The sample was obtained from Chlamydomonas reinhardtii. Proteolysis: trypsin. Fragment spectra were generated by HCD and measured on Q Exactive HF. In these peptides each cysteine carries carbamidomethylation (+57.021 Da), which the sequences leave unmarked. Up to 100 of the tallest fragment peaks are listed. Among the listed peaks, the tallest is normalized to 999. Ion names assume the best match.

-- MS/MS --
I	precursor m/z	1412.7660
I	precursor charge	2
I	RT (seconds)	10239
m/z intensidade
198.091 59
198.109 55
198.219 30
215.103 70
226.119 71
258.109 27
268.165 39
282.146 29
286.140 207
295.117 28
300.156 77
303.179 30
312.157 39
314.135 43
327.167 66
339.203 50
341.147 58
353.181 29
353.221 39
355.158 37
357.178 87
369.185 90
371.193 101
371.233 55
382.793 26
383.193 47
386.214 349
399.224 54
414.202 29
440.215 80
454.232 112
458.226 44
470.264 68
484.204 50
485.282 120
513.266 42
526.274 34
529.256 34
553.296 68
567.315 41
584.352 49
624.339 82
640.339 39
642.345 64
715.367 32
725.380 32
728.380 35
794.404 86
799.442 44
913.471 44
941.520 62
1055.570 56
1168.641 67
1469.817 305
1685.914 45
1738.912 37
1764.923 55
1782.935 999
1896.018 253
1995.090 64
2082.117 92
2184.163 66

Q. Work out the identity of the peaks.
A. 386.21 -> y3 +PNR | 485.28 -> y4 +V | 584.35 -> y5 +V | 799.44 -> y7 +SQ | 941.52 -> y9 +AA | 1168.64 -> y11 +LN | 1469.82 -> y14 +STI | 1782.94 -> y17 +PTD | 1896.02 -> y18 +I | 1995.09 -> y19 +V | 2082.12 -> y20 +S | 215.10 -> b2 +VD | 286.14 -> b3 +A | 399.22 -> b4 +I | 470.26 -> b5 +A | 642.35 -> b7 +TA | 369.19 -> y3-NH3 | 1764.92 -> y17-H2O | 553.30 -> b6-H2O | 624.34 -> b7-H2O | 725.38 -> b8-H2O | 300.16 -> internal-DAI | 314.14 -> internal-PTD | 371.19 -> internal-DAIA

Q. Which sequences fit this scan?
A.
- VDAIATATSVIPTDSTILNAASQVVPNR - near certain, 99%

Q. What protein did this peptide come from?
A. Radial spoke head protein 9 homolog (RSP9, Q27YU5), residues 157 to 184.